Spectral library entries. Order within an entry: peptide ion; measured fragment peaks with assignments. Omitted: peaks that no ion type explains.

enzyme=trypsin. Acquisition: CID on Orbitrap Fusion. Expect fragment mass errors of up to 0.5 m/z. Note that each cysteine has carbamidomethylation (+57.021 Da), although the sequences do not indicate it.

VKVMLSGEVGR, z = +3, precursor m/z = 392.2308
228.18:16.3 b2+
232.17:57.4 y2+
259.19:28.8 y5++
286.29:22.8 b5++
302.75:66.7 y6++
329.82:23.7 b6++
331.22:100.0 y3+
349.24:9.6 b7-H2O++
358.27:9.6 b7++
359.39:30.0 y7++
386.25:8.7 precursor-H2O+++
413.72:15.3 b8-H2O++
422.98:46.2 b8++
424.86:6.0 y8++
458.37:40.0 b4+
460.21:35.2 y4+
461.25:9.8 y4+ isotope
472.32:17.5 b9++
474.27:30.1 y9++
517.27:61.8 y5+
518.30:14.6 y5+ isotope
538.61:21.3 y10++
571.41:48.3 b5+
572.37:18.4 b5+ isotope
604.36:27.8 y6+
605.40:13.3 y6+ isotope
658.37:21.2 b6+
659.37:10.5 b6+ isotope
717.38:6.3 y7+
844.46:9.4 b8+
Confidence in the match: 0.99

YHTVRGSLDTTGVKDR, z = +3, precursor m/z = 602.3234
301.16:41.9 b2+
388.88:22.9 y7++
418.23:8.6 y3+
515.41:10.9 b9++
517.43:4.7 y4+
548.20:21.6 y15+++
574.41:24.4 y5+
575.45:10.3 y5+ isotope
675.48:8.9 y6+
676.55:5.1 y6+ isotope
702.58:8.5 y13++
744.19:22.9 y14-H2O++
753.27:100.0 y14++
776.51:14.1 y7+
777.43:7.6 y7+ isotope
816.16:21.1 b15++
1029.46:11.6 b9+
1030.53:6.8 b9+ isotope
Confidence in the match: 0.99